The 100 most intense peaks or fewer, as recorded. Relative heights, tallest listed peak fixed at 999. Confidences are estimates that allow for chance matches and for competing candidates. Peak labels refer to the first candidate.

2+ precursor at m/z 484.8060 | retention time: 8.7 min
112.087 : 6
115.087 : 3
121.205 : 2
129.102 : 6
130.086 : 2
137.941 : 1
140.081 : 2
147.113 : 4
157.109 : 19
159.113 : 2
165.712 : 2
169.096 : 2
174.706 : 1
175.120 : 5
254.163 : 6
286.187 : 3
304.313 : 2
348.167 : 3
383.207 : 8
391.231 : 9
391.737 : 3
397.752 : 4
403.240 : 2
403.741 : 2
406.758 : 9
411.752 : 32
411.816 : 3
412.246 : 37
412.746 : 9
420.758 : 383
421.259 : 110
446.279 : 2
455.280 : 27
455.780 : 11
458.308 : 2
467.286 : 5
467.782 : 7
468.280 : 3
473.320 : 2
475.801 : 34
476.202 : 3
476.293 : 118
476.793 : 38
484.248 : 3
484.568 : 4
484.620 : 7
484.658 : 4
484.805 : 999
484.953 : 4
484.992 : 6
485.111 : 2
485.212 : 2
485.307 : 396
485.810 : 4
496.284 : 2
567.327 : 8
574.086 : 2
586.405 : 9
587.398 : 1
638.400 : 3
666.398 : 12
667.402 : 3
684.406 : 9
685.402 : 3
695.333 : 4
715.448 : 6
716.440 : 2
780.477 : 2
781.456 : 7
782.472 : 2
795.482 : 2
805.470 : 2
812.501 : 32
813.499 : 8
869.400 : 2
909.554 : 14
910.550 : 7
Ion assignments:
112.087  immonium R-NH3
129.102  y1-H2O
130.086  y1-NH3
147.113  y1
254.163  b2
286.187  y2-NH3
383.207  b3
397.752  y7-H2O++
403.240  b7-NH3++
403.741  b7-NH3++ M+1
406.758  y7++
411.752  b7++
473.320  y4
475.801  p-H2O++
476.293  p-NH3++
476.793  p-NH3++ M+1
484.805  p++
567.327  b5
586.405  y5
638.400  a6
666.398  b6
667.402  b6 M+1
715.448  y6
795.482  y7-NH3
805.470  b7-NH3
812.501  y7
813.499  y7 M+1
ID: RPELAVRK
Conf.: very high, 99%
Next best: none found
Chemical formula: C42H77N15O11 | Precursor error: +4.9 ppm | Share of listed intensity explained: 54% | Bonds covered: 7 of 7 | Observed mass: 967.597 Da

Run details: The origin of the sample is Desulfofundulus sp. TPOSR. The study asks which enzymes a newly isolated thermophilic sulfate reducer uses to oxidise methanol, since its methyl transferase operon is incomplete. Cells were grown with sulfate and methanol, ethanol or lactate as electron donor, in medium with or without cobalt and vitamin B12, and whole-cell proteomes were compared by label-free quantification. Sample conditions: strain: TPOSR (DSM 110707); genome: GCF_011393055.1; material: cells; treatment: lactate (20 mM) as electron donor; time: mid-exponential phase. Proteolysis was carried out with trypsin. The instrument was Orbitrap Exploris 480, and the fragmentation method was HCD.